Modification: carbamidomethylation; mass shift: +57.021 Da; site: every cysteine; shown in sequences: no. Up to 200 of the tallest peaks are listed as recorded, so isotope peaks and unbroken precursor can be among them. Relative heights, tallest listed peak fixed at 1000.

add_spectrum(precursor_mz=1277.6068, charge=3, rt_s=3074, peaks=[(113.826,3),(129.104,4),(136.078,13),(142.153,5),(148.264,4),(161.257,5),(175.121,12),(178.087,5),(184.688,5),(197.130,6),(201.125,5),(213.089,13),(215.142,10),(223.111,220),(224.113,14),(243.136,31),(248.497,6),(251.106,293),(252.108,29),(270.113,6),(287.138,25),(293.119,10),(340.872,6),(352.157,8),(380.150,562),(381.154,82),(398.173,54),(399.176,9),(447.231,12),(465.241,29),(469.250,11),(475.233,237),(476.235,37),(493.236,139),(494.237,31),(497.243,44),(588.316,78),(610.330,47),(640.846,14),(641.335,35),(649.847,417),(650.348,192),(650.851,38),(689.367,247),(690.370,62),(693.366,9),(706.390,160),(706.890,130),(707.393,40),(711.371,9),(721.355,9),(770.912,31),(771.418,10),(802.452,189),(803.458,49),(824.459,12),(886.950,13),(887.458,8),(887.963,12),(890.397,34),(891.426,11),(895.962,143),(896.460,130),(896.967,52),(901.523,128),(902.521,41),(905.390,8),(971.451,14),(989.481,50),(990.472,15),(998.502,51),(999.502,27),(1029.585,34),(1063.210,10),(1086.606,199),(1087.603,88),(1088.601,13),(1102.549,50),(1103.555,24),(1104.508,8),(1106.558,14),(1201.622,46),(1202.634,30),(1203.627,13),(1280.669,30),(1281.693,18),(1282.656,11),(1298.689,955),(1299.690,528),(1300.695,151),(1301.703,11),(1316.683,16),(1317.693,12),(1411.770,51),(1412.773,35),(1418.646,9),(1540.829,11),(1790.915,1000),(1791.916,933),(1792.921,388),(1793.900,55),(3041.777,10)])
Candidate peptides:
#1 ALDFEQEM[+15.9949]ATVASSSSLEKSYELPDGQVITIGNER	0.90
Elemental formula: C163H260N42O62S
Monoisotopic mass: 3829.8204 Da
Mass error: -5.7 ppm
Share of listed intensity explained: 93%
Residues the ladder does not order: A1-F4, E5-K19, S20-Y21, P24-D25, G32-E34
Fragment annotation: imm Y (136.078) | y1 (175.121) | int. IT-H2O (197.130) | int. TV (201.125) | int. PD (213.089) | int. IT (215.142) | int. SY-CO (223.111) | int. SY-CO M+1 (224.113) | int. LE (243.136) | int. SY (251.106) | int. SY M+1 (252.108) | int. PDG (270.113) | y2-NH3 (287.138) | int. YE (293.119) | int. SYE (380.150) | int. SYE M+1 (381.154) | int. PDGQ (398.173) | int. PDGQ M+1 (399.176) | b4 (447.231) | y4 (475.233) | y4 M+1 (476.235) | int. SYEL (493.236) | int. SYEL M+1 (494.237) | int. PDGQV (497.243) | y5 (588.316) | int. PDGQVI (610.330) | y12-H2O 2+ (640.846) | y12-NH3 2+ (641.335) | y12 2+ (649.847) | y12 2+ M+1 (650.348) | y12 2+ M+2 (650.851) | y6 (689.367) | y6 M+1 (690.370) | y13 2+ (706.390) | y13 2+ M+1 (706.890) | y13 2+ M+2 (707.393) | y14 2+ (770.912) | y14 2+ M+1 (771.418) | y7 (802.452) | y7 M+1 (803.458) | y16-H2O 2+ (886.950) | y16-H2O 2+ M+1 (887.458) | y16-H2O 2+ M+2 (887.963) | y16 2+ (895.962) | y16 2+ M+1 (896.460) | y16 2+ M+2 (896.967) | y8 (901.523) | y8 M+1 (902.521) | y9 (1029.585) | y10 (1086.606) | y10 M+1 (1087.603) | y10 M+2 (1088.601) | y12-H2O (1280.669) | y12 (1298.689) | y12 M+1 (1299.690) | y12 M+2 (1300.695) | y12 M+3 (1301.703) | y13 (1411.770) | y13 M+1 (1412.773) | y14 (1540.829) | y16 (1790.915) | y16 M+1 (1791.916) | y16 M+2 (1792.921)

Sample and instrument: Sample source (organism): Homo sapiens. Fragmentation technique: HCD.